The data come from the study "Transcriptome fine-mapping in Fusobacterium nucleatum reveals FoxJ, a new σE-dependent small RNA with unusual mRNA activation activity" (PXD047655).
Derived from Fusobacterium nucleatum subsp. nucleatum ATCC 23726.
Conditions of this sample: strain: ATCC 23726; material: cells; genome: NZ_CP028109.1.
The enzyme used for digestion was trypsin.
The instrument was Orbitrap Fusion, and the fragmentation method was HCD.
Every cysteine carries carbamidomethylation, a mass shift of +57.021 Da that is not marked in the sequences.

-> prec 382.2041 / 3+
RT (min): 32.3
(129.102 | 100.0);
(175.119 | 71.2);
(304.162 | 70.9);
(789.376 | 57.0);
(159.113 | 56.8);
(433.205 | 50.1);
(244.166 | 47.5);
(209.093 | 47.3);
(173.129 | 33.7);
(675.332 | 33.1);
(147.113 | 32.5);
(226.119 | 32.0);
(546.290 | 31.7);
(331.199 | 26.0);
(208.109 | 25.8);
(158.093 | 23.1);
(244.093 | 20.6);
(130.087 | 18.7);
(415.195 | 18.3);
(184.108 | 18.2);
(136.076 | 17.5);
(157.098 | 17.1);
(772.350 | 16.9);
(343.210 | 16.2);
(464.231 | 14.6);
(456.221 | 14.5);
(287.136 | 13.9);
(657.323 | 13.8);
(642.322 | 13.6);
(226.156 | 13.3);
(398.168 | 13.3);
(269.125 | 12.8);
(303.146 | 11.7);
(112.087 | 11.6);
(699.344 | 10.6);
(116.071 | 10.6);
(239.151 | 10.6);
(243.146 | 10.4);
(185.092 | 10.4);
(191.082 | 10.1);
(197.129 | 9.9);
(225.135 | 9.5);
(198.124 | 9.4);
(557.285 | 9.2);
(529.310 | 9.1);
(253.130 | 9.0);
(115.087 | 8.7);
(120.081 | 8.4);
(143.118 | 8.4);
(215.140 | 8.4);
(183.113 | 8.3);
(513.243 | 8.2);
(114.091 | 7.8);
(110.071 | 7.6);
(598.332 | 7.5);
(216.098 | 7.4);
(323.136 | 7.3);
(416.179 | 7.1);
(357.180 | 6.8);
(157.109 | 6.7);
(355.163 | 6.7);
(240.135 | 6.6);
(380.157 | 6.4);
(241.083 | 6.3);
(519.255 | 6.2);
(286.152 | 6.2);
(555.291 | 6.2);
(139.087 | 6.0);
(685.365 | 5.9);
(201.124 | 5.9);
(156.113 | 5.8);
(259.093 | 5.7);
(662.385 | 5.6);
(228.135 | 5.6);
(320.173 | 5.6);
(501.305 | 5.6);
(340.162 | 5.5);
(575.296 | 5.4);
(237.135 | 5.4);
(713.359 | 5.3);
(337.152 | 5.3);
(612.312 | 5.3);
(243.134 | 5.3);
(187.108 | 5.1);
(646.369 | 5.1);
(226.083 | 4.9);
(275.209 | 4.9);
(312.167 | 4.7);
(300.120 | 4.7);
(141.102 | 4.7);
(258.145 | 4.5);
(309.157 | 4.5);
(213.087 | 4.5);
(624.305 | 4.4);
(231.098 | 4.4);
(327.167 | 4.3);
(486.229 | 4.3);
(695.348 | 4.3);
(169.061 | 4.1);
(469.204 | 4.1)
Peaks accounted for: y1 = 175.119, y2 = 304.162, y3 = 433.205, y4 = 546.290, y5 = 675.332, y6 = 789.376, b2 = 228.135, y1-H2O = 157.109, y1-NH3 = 158.093, y2-H2O = 286.152, y2-NH3 = 287.136, y3-H2O = 415.195, y3-NH3 = 416.179, y5-H2O = 657.323, y6-NH3 = 772.350, int NEI = 357.180, int NKNE = 486.229, imm(R-NH3) = 112.087
Peptide call: INKNEIEER (0.99)
PTMs: none
Formula: C47H81N15O18
Monoisotopic mass: 1143.5884 Da
Bonds covered: 7 of 8
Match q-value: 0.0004
Source protein: ABC transporter, ATP-binding protein (HMPREF0397_0119, D5RA84)
Location: 109-117
Precursor neutral mass: 1143.590 Da
Stretches of unproven order: I1-N2